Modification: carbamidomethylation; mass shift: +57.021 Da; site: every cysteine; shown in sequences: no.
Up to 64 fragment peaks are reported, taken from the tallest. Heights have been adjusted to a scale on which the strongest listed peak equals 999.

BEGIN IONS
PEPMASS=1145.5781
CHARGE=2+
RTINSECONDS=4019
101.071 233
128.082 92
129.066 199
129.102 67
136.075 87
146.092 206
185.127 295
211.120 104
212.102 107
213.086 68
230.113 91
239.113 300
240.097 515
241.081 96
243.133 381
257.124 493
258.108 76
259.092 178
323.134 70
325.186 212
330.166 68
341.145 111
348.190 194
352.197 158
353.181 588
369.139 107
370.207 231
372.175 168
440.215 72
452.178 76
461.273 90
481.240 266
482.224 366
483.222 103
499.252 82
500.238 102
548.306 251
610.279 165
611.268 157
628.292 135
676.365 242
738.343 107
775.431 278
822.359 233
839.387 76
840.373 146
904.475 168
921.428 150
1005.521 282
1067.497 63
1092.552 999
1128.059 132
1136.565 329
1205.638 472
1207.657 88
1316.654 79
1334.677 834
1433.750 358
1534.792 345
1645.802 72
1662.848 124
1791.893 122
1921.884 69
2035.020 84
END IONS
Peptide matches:
- QQLEEQTVELSTEVQSLYR(+10.01), 99%
Molecular formula: C91[13C]6H158N22[15N]4O37 | Error: +2.3 ppm | Protein match: DNA repair protein RAD50 (RAD50, Q92878) | Protein's organism: Homo sapiens | Measured neutral mass: 2289.142 Da
Ion assignments: y1 at 185.127; y2 at 348.190; y3 at 461.273; y4 at 548.306; y5 at 676.365; y6 at 775.431; y7 at 904.475; y8 at 1005.521; y9 at 1092.552; y10 at 1205.638; y11 at 1334.677; y12 at 1433.750; y13 at 1534.792; y14 at 1662.848; y15 at 1791.893; b2 at 257.124; b3 at 370.207; b4 at 499.252; b5 at 628.292; b2-H2O at 239.113; b2-NH3 at 240.097; b3-H2O at 352.197; b3-NH3 at 353.181; b4-H2O at 481.240; b4-NH3 at 482.224; b5-H2O at 610.279; b5-NH3 at 611.268; b6-H2O at 738.343; b7-H2O at 839.387; b7-NH3 at 840.373; b9-H2O at 1067.497; a1 at 101.071; precursor-H2O++ at 1136.565; QT-H2O internal at 212.102; QT internal at 230.113; EE-H2O internal at 241.081; LE internal at 243.133; EQ internal at 258.108; EE internal at 259.092; TVE internal at 330.166; LEE internal at 372.175; Imm-Y at 136.075

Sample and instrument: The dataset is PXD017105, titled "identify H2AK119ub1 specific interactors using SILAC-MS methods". The sample comes from Homo sapiens. The protein sample was treated with trypsin for digestion. Spectra were acquired by HCD fragmentation; the instrument was Q Exactive.